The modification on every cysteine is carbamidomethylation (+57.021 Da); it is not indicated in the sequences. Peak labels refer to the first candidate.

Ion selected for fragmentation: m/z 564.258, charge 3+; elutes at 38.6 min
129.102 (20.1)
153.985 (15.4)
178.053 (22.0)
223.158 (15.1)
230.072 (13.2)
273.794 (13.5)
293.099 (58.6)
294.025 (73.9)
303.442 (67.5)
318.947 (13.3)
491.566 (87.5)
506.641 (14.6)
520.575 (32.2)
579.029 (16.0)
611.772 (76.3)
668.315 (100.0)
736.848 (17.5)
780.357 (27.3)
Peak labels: {"668.315": "y12²⁺", "491.566": "y13³⁺", "611.772": "y11²⁺", "520.575": "y14³⁺", "780.357": "y14²⁺", "736.848": "y13²⁺"}
Ranked matches:
1) MSHICRCGTTSAPGR - 90%
Modifications: only the fixed ones
Molecular formula: C65H111N25O22S3
Calculated mass: 1689.7498 Da
Backbone bonds with an ion: 4 of 14
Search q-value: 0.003
Order taken from the database: C5-R15

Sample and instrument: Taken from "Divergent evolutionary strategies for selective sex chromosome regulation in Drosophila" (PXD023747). The sample analysed here came from Drosophila virilis. The study asks how the dosage compensation complex selects X-chromosome binding sites in Drosophila virilis compared with D. melanogaster. FLAG-tagged virilis MSL2 was affinity-purified and its interacting proteins identified by label-free mass spectrometry against FLAG-only control pull-downs, with 4 biological replicates each. Recorded for this sample: treatment: FLAG pull-down of MSL2vir-FLAG; extract: anti-FLAG affinity purification, on-bead tryptic digest. Proteins were digested with trypsin. The peptide ions were fragmented by HCD; the mass spectrometer was Q Exactive HF.